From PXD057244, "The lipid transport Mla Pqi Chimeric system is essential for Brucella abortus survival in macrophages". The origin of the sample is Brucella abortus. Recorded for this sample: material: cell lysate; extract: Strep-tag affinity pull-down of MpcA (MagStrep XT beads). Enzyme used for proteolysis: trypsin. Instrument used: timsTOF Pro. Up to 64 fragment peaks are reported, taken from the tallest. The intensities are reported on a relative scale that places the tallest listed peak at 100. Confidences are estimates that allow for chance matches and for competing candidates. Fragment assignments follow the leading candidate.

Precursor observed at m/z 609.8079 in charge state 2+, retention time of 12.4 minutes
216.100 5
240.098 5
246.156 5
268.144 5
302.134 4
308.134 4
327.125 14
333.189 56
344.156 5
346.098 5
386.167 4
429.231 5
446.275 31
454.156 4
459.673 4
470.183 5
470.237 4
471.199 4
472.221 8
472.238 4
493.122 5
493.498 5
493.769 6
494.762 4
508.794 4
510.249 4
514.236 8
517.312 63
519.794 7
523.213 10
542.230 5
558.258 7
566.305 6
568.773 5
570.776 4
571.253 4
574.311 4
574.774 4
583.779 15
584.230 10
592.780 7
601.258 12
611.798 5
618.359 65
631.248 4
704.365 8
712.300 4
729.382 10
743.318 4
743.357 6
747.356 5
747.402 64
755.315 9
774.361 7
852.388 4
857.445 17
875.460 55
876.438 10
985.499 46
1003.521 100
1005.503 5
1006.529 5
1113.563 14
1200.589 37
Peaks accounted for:
y9: 1003.52
y6: 618.36
y7: 747.40
y5: 517.31
y3: 333.19
y8: 875.46
y9-H2O: 985.50
y4: 446.28
y8-H2O: 857.45
b3-NH3: 327.13
y10-H2O: 1113.56
b5: 601.26
y7-H2O: 729.38
b5-NH3: 584.23
b4: 472.22
b3: 344.16
y8-H2O^2: 429.23
b2: 216.10
y2: 246.16
ETA internal: 302.13
QQE internal: 386.17
Interpretation: SQQQETALSAR
Confidence: secure, 99%
Alternative assignments: none close
PTMs: none | Elemental formula: C48H83N17O20 | Error: +1.0 ppm | Share of listed intensity explained: 69% | Cleavages seen: 8 of 10 | Order not fixed by the main ion series: S1-Q2, A10-R11